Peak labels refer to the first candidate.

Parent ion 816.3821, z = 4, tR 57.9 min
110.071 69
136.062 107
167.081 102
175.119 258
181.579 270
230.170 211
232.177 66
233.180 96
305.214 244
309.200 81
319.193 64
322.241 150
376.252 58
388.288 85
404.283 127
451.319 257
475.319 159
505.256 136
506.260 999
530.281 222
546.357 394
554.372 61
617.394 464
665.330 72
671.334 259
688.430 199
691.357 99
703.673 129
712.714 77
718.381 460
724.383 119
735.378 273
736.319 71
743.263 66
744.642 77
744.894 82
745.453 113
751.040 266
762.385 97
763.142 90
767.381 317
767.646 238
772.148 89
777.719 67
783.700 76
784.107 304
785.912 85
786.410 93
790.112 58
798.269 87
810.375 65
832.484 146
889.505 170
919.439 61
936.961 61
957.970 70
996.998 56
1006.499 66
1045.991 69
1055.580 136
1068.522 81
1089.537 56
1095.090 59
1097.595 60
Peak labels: 175.119 y1 | 530.281 y13 3+ | 404.283 b1 | 475.319 b2 | 546.357 b3 | 617.394 b4 | 688.430 b5 | 745.453 b6 | 832.484 b7 | 889.505 b8 | 785.912 y13-H2O 2+ | 786.410 y13-NH3 2+ | 957.970 y16-H3PO4 2+ | 1006.499 y17-H3PO4 2+ | 1055.580 b10-H3PO4 | 110.071 immonium H | 305.214 whole tag
Putative peptide: (+304.21)-VAAAAGSGPS(+79.97)PPC(+57.02)S(+79.97)PGHDRERQPLLDR (very likely)
Modified residues: a TMTpro tag on the N-terminus, phosphorylation on S10, carbamidomethylation on C13 and phosphorylation on S14
Error: -2.5 ppm
Intensity explained: 31%
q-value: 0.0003
Protein match: Phosphatidylinositol 4-kinase type 2-alpha (Pi4k2a, Q2TBE6)
Observed mass: 3261.499 Da

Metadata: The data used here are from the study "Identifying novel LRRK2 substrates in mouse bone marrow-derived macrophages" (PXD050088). Sample: Mus musculus. Sample details: material: bone marrow-derived macrophages. The peptides come from proteins digested with trypsin. The peptide ions were fragmented by HCD; the mass spectrometer was Orbitrap Eclipse.